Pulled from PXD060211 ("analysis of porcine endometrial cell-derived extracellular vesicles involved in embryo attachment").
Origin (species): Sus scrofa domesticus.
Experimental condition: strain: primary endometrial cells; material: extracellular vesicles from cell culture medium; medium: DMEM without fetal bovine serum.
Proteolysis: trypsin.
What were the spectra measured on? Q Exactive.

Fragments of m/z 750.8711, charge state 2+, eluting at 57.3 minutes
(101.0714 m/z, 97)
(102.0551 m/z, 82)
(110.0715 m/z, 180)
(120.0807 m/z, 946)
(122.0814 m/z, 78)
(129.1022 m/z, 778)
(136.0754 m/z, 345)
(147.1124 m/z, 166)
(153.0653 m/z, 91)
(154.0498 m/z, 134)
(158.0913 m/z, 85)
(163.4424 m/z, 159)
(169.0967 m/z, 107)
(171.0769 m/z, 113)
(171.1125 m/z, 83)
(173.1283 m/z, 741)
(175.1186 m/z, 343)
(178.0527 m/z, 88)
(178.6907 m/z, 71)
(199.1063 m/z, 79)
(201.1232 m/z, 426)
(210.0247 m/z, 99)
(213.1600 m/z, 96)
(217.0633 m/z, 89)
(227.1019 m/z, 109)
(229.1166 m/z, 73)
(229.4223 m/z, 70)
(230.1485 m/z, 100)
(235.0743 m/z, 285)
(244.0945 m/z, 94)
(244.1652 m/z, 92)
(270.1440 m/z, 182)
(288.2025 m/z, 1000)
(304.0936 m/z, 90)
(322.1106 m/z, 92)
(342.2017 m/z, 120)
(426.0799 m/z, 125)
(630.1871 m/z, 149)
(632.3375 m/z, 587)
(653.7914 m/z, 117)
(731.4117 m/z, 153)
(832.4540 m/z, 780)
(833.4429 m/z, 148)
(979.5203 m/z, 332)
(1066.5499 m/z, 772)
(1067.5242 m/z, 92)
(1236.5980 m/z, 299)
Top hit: SLSM[Oxidation]SFTVTQDIR - 99%
Modifications: oxidation on M4 | Chemical formula: C63H105N17O23S | Monoisotopic mass: 1499.7290 Da | Intensity explained: 62% | Bond coverage: 8 of 12 | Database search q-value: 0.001 | Protein: Alpha-2-macroglobulin (A2M, A0A8D1JCS4) | Residues: 1478-1490 | Organism: Sus scrofa | Precursor neutral mass: 1499.728 Da | Order not shown by the fragments: S1-L2, S3-M4, T9-D11
Fragment assignments: 101.0714 -> imm. Q, 120.0807 -> imm. F, 158.0913 -> y1-NH3, 173.1283 -> a2, 175.1186 -> y1, 201.1232 -> b2, 217.0633 -> int SM[Oxidation]-H2O, 229.1166 -> int DI, 235.0743 -> int SM[Oxidation], 244.0945 -> int QD, 270.1440 -> b3-H2O, 288.2025 -> y2, 632.3375 -> y5, 731.4117 -> y6, 832.4540 -> y7, 979.5203 -> y8, 1066.5499 -> y9